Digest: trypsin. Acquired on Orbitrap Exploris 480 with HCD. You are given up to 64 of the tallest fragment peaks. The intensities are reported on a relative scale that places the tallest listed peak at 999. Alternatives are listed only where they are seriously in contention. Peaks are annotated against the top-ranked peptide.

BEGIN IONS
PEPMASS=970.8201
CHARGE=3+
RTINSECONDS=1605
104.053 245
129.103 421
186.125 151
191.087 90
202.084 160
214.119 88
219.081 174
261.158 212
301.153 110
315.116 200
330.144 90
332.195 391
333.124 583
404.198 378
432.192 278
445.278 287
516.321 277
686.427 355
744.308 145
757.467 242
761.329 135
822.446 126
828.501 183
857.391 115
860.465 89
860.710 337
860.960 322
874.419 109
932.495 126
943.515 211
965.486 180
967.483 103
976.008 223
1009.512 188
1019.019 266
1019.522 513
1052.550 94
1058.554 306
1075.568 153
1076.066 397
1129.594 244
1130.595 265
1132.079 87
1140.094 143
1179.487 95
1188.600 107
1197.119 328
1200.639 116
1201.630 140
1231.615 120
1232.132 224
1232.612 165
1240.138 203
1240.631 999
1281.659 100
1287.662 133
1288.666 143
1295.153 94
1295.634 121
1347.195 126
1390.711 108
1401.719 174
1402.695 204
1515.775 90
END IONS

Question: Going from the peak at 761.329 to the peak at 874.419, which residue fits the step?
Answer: The gap comes to 113.090. The residue that fits is leucine or isoleucine (L/I), residue mass 113.084.

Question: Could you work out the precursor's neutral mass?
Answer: 2909.438 Da, i.e. (m/z − 1.00728) × 3.

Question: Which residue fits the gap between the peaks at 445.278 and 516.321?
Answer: Spacing 71.043 -> alanine (A), residue mass 71.037.

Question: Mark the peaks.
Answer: 261.16: y2, 332.20: y3, 445.28: y4, 516.32: y5, 686.43: y7, 757.47: y8, 828.50: y9, 943.52: y10, 1058.55: y11, 1129.59: y12, 1200.64: y13, 1287.66: y14, 1401.72: y15, 1019.02: y21²⁺, 1075.57: y22²⁺, 1240.14: y25²⁺, 219.08: b2, 333.12: b3, 432.19: b4, 761.33: b7, 874.42: b8, 129.10: y1-H2O, 1130.60: y23-H2O²⁺, 1231.62: y25-NH3²⁺, 315.12: b3-H2O, 744.31: b7-NH3, 857.39: b8-NH3, 191.09: a2, 404.20: a4, 186.13: int(NV-CO), 202.08: int(SN), 214.12: int(NV), 301.15: int(SNV), 330.14: int(SNQ), 104.05: imm M, 1019.52: y21²⁺ M+1, 1288.67: y14 M+1

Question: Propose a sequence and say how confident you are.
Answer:
#1 MSNVSNQLSSGYKINSAADDAAGLAIANK (0.99)

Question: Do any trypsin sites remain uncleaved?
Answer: The missed-cleavage count is 1, with no cut after K13.

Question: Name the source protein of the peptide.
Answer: Flagellin (DEACI_2053, A0A8S0Y4S5), residues 25 to 53.

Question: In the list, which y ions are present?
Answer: y2, y3, y4, y5, y7, y8, y9, y10, y11, y12, y13, y14, y15, y21, y22 and y25.

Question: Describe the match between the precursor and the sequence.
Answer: The error is +6.7 ppm, given a calculated m/z of 970.8136.